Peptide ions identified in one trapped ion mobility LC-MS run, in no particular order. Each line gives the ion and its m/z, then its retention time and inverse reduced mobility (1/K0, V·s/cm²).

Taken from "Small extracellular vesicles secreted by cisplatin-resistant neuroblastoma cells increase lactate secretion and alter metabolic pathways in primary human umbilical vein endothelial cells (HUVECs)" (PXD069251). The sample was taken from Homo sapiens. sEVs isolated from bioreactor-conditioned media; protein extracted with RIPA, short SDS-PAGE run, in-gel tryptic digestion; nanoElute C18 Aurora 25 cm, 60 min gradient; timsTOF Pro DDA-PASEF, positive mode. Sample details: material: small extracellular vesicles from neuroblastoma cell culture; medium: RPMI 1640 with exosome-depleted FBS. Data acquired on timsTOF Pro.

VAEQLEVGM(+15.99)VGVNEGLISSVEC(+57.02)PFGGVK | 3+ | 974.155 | 50.4 min | 1.154
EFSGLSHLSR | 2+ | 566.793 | 19.4 min | 0.918
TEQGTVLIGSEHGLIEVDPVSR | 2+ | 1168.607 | 37.7 min | 1.356
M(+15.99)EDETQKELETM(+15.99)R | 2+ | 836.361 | 11.4 min | 1.041
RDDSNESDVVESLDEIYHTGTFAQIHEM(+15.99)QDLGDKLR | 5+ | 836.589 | 42.9 min | 1.030
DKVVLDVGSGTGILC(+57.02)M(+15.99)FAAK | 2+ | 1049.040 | 43.8 min | 1.201
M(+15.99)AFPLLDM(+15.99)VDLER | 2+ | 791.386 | 46.3 min | 1.045
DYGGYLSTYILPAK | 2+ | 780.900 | 44.2 min | 1.037
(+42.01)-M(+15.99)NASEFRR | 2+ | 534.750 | 12.2 min | 0.863
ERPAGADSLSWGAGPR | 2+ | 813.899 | 21.7 min | 1.036
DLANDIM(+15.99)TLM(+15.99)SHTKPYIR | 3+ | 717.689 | 38.5 min | 0.962
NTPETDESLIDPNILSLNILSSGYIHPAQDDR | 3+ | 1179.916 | 56.1 min | 1.102
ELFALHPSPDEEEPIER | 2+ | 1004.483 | 33.1 min | 1.170
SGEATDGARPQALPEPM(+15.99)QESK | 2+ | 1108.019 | 16.3 min | 1.187
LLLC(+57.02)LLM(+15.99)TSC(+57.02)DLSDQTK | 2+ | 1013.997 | 46.7 min | 1.184
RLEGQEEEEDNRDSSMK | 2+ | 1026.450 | 9.5 min | 1.111
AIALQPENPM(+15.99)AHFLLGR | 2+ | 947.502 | 35.8 min | 1.169
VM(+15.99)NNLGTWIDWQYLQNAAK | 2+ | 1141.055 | 50.7 min | 1.252
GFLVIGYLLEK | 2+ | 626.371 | 54.3 min | 0.966
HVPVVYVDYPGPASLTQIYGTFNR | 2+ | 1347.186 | 48.9 min | 1.359
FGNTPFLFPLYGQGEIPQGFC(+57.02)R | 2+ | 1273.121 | 56.2 min | 1.305
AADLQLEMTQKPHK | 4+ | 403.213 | 16.1 min | 0.717
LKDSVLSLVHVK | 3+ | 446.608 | 27.8 min | 0.803
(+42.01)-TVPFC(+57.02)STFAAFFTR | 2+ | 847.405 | 54.7 min | 1.076
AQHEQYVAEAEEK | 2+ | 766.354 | 10.8 min | 1.019
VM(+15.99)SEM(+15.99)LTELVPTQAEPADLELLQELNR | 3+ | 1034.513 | 54.6 min | 1.089
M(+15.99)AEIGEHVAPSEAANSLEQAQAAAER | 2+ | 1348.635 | 30.1 min | 1.343
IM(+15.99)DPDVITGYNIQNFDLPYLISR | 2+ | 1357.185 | 56.9 min | 1.365
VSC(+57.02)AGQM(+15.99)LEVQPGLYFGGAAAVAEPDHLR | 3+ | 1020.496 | 42.1 min | 1.259
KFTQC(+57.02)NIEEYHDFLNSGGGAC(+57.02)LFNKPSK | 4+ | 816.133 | 34.3 min | 1.033
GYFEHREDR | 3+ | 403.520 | 9.3 min | 0.721
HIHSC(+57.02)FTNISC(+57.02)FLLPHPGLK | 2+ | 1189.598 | 38.1 min | 1.339
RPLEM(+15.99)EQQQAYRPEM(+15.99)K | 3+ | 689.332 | 10.7 min | 0.907
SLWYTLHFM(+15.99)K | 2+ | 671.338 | 34.8 min | 0.976
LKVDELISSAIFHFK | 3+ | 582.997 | 48.4 min | 0.901
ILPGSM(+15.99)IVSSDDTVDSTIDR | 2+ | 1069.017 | 34.8 min | 1.192
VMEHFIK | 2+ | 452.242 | 15.3 min | 0.813
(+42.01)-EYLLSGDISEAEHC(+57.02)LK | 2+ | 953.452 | 43.0 min | 1.185
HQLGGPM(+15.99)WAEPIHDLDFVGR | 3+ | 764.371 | 39.4 min | 0.941
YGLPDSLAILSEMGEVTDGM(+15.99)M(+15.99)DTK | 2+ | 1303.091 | 55.8 min | 1.321
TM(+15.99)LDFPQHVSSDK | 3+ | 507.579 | 20.0 min | 0.791
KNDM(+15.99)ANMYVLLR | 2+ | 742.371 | 28.7 min | 1.007
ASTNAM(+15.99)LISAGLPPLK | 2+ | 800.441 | 37.3 min | 1.069
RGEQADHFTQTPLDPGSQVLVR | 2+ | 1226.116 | 28.7 min | 1.249
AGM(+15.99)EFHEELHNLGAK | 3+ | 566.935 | 18.3 min | 0.839
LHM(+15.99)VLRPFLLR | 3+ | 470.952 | 28.4 min | 0.805
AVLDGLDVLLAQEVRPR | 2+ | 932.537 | 49.5 min | 1.219
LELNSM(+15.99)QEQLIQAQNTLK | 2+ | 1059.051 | 34.4 min | 1.193